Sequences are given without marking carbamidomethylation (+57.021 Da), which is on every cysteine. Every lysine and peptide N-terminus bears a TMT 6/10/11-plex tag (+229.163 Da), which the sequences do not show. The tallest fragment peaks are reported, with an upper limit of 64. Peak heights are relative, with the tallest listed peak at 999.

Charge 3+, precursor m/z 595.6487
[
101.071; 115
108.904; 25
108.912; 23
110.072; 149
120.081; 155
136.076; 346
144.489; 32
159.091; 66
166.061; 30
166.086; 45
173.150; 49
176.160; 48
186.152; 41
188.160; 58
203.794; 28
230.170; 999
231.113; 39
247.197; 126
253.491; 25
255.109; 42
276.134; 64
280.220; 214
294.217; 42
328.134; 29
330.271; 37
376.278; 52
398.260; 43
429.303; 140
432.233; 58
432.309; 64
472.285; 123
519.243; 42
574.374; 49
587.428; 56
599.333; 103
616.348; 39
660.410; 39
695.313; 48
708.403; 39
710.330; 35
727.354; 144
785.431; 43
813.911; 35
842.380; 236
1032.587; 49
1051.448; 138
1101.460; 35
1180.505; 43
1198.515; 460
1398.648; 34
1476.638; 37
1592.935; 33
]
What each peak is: 230.170 -> tag ion; 1198.515 -> y(10); 136.076 -> immonium Y; 842.380 -> y(6); 120.081 -> immonium F; 727.354 -> y(5); 472.285 -> b(5) 2+; 101.071 -> immonium Q; 599.333 -> b(7)-NH3 2+; 276.134 -> y(2)-H2O; 587.428 -> b(1); 166.086 -> y(1); 1180.505 -> y(10)-H2O; 294.217 -> b(1) 2+; 1101.460 -> y(9); 710.330 -> y(5)-NH3
Plausible peptides:
1) KPSGDDRYNQF - very strong
Mods: only the fixed ones | Calculated mass: 1783.9259 Da | Precursor mass error: -0.9 ppm | Explained intensity: 60% | Cleavages seen: 5 of 10 | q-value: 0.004 | Source protein: Interleukin-1 receptor-associated kinase 4 (IRAK4, Q9NWZ3) | Residues: 41-51 | Taxon: Homo sapiens | Precursor neutral mass: 1783.924 Da | Order not shown by the fragments: S3-D5, R7-Q10

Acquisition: The specimen is from Homo sapiens. Sample conditions: material: lysate mix of HEK293, K-562, HepG2 cells and placenta; method: kinobeads pull-down, TMT labelled. Protease used: trypsin.